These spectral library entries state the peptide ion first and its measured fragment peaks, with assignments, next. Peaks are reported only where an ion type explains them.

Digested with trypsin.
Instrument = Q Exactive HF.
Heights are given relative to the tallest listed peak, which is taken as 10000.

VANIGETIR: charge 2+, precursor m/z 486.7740
	72.081 / 9043 <immonium V>
	74.061 / 911 <immonium T>
	84.045 / 649 <immonium E-H2O>
	86.097 / 10000 <immonium L/I>
	87.056 / 685 <immonium N>
	102.055 / 690 <immonium E>
	143.118 / 968 <a2>
	171.113 / 809 <b2>
	175.119 / 1384 <y1>
	285.155 / 509 <b3>
	518.292 / 471 <y4>
	575.317 / 998 <y5>
Estimated confidence: 0.90

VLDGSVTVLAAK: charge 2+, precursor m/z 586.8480
	84.081 / 972 <immonium K-NH3>
	86.097 / 10000 <immonium L/I>
	129.102 / 1357 <y1-H2O>
	130.087 / 798 <y1-NH3>
	147.112 / 1196 <y1>
	159.112 / 1539 <int. SV-CO>
	185.164 / 7441 <a2>
	187.108 / 472 <int. SV>
	201.123 / 1084 <y2-NH3>
	213.159 / 2239 <b2>
	218.149 / 482 <y2>
	229.118 / 582 <int. LD>
	289.186 / 478 <y3>
	402.269 / 1024 <y4>
	602.384 / 907 <y6>
	845.504 / 906 <y9>
	960.532 / 3330 <y10>
Estimated confidence: 0.99

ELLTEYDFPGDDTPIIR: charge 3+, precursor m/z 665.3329
	155.082 / 1438 <int. PG>
	158.092 / 3315 <y1-NH3>
	175.119 / 3489 <y1>
	215.139 / 4744 <a2>
	231.096 / 1334 <int. TE>
	243.134 / 4739 <b2>
	385.134 / 3047 <int. PGDD>
	492.263 / 10000 <y9²⁺>
	498.342 / 8760 <y4>
	509.185 / 3081 <int. TEYD>
	599.385 / 8413 <y5>
	714.411 / 1674 <y6>
	829.433 / 1598 <y7>
	886.463 / 9541 <y8>
	965.494 / 1199 <y9-H2O>
	983.503 / 9956 <y9>
Estimated confidence: 0.99